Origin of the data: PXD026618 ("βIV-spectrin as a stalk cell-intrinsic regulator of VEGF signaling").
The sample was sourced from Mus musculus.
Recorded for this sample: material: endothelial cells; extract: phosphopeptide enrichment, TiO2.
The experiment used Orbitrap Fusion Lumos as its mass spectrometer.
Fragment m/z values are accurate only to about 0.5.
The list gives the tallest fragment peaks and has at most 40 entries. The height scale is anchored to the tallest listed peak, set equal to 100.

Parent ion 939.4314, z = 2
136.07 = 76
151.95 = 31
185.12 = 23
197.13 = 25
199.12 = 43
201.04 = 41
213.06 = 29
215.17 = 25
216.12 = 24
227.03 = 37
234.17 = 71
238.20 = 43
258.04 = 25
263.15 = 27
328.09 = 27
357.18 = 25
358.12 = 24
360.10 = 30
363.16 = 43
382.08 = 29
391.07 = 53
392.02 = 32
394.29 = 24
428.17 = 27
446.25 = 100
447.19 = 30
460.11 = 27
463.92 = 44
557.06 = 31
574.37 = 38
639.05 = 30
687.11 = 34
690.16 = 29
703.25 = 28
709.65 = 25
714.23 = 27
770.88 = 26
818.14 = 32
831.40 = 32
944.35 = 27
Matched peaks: nothing assigned
Suggested sequence: not identified